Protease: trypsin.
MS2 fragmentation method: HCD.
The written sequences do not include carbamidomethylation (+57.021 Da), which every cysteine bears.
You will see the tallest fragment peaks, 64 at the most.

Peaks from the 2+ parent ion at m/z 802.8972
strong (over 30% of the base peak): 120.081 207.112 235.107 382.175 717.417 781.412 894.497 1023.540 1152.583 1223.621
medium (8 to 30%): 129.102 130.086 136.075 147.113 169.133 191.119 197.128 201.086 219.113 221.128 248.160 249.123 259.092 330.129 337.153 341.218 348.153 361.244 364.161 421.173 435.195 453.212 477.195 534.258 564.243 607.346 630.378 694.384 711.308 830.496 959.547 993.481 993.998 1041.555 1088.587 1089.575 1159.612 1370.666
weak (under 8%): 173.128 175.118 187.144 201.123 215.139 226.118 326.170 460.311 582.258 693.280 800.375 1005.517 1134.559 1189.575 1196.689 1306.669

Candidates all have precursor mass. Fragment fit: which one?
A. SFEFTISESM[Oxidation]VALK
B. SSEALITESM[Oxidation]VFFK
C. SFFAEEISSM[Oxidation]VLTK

Candidate C: SFFAEEISSM[Oxidation]VLTK. Tally of matched b and y ions: 3 for A, 1 for B and 16 for C.

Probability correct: 0.99
Fragment annotation:
147.113 y(1)
248.160 y(2)
361.244 y(3)
460.311 y(4)
607.346 y(5)
694.384 y(6)
781.412 y(7)
894.497 y(8)
1023.540 y(9)
1152.583 y(10)
1223.621 y(11)
235.107 b(2)
382.175 b(3)
453.212 b(4)
582.258 b(5)
711.308 b(6)
129.102 y(1)-H2O
130.086 y(1)-NH3
630.378 y(6)-CH4SO
717.417 y(7)-CH4SO
830.496 y(8)-CH4SO
959.547 y(9)-CH4SO
1005.517 y(9)-H2O
1088.587 y(10)-CH4SO
1134.559 y(10)-H2O
1159.612 y(11)-CH4SO
364.161 b(3)-H2O
435.195 b(4)-H2O
564.243 b(5)-H2O
693.280 b(6)-H2O
207.112 a(2)
173.128 internal IS-CO
187.144 internal LT-CO
191.119 internal FA-CO
197.128 internal LT-H2O
201.086 internal AE
201.123 internal IS
215.139 internal LT
219.113 internal FA
259.092 internal EE
330.129 internal AEE
348.153 internal FAE
421.173 internal SSM[Oxidation]V
477.195 internal FAEE
120.081 imm. F